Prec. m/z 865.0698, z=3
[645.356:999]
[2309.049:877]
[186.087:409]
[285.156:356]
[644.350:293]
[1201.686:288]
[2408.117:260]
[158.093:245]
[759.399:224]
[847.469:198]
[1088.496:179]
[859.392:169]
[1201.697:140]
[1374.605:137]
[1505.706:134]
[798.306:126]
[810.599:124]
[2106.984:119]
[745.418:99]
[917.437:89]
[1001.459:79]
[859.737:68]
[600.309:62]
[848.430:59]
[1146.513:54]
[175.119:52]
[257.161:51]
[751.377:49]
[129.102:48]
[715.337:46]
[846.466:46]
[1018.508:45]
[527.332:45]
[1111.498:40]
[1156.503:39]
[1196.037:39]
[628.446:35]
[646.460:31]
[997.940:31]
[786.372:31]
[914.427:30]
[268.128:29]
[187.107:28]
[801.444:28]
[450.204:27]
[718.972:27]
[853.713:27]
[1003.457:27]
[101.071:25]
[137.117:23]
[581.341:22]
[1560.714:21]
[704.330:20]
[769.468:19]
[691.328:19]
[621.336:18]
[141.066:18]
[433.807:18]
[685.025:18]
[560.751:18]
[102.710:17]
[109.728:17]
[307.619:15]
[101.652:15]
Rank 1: NAVSDTGDK[+8.0142]HSVSAQSSQADTEQSK[+8.0142], probability 0.99
Formula: C89[13C]12H165N29[15N]4O46; Matched intensity: 52%; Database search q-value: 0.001; Protein: Ribosomal RNA processing 1B (RRP1B, A0A8V0YF84); Residues: 454-478; Measured neutral mass: 2592.188 Da; Residues the ladder does not order: N1-A2, G7-D8, K9-H10, S13-Q15, T21-K25
Assignments:
[645.356:999] "?"
[2309.049:877] "y22"
[186.087:409] "b2"
[285.156:356] "b3"
[644.350:293] "?"
[1201.686:288] "?"
[2408.117:260] "y23"
[158.093:245] "a2"
[759.399:224] "?"
[847.469:198] "?"
[1088.496:179] "y10"
[859.392:169] "precursor-NH3(3+)"
[1201.697:140] "?"
[1374.605:137] "y13"
[1505.706:134] "b15"
[798.306:126] "?"
[810.599:124] "?"
[2106.984:119] "y20"
[745.418:99] "?"
[917.437:89] "y17(2+)"
[1001.459:79] "y9"
[859.737:68] "?"
[600.309:62] "y5"
[848.430:59] "?"
[1146.513:54] "y22-NH3(2+)"
[175.119:52] "?"
[257.161:51] "a3"
[751.377:49] "?"
[129.102:48] "?"
[715.337:46] "y6"
[846.466:46] "?"
[1018.508:45] "?"
[527.332:45] "?"
[1111.498:40] "y21(2+)"
[1156.503:39] "?"
[1196.037:39] "y23-NH3(2+)"
[628.446:35] "?"
[646.460:31] "?"
[997.940:31] "?"
[786.372:31] "y7"
[914.427:30] "y8"
[268.128:29] "b3-NH3"
[187.107:28] "int VS"
[801.444:28] "?"
[450.204:27] "?"
[718.972:27] "?"
[853.713:27] "?"
[1003.457:27] "y19(2+)"
[101.071:25] "imm(Q)"
[137.117:23] "y1-H2O"
[581.341:22] "?"
[1560.714:21] "y15"
[704.330:20] "?"
[769.468:19] "?"
[691.328:19] "?"
[621.336:18] "?"
[141.066:18] "?"
[433.807:18] "?"
[685.025:18] "?"
[560.751:18] "b11(2+)"
[102.710:17] "?"
[109.728:17] "?"
[307.619:15] "?"
[101.652:15] "?"

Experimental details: The sample was prepared from Gallus gallus. Experimental condition: material: mitotic chromosome scaffold; silac mix: SMC2 on versus SMC2 off. The proteins had been digested by trypsin. The instrument was LTQ Orbitrap Velos.